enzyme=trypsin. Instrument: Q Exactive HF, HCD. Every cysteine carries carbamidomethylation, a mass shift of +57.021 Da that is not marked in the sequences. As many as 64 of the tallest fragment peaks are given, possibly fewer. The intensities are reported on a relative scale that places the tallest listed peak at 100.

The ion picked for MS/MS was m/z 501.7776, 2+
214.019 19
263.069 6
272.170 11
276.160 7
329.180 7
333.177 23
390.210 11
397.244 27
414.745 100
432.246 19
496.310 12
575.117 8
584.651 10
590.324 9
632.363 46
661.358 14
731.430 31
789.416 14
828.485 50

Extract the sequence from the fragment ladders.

The 2+ precursor ion, m/z 501.7776, has neutral mass 1001.541 Da.

In the y series, reading runs from the C-terminus and begins at water plus a proton (19.018):
y? 333.177: +314.159 = a gap (could be K + W, in either order)
y? 432.246: +99.069 = V
y? 632.363: +200.117 = a gap (could be L/I + S, or T + V, in either order)
y? 731.430: +99.067 = V
y? 828.485: +97.055 = P
Gap between the last y ion and the whole peptide (MH+): 174.06 = a gap consistent with S + S

These singly charged ions give only part of the sequence: (174.06 Da)PV(200.117 Da)V(314.159 Da).

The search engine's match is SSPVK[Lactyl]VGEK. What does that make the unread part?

- SS: calculated 174.064, observed 174.06
- K[Lactyl]: calculated 200.116, observed 200.117
- GEK: calculated 314.159, observed 314.159
Total: 1001.539 Da calculated, 1001.541 Da from the precursor.

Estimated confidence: 0.90
Ions assigned: y3 = 333.177, internal PVK[Lactyl] = 397.244, y7++ = 414.745, y4 = 432.246, y5 = 632.363, y6 = 731.430, y7 = 828.485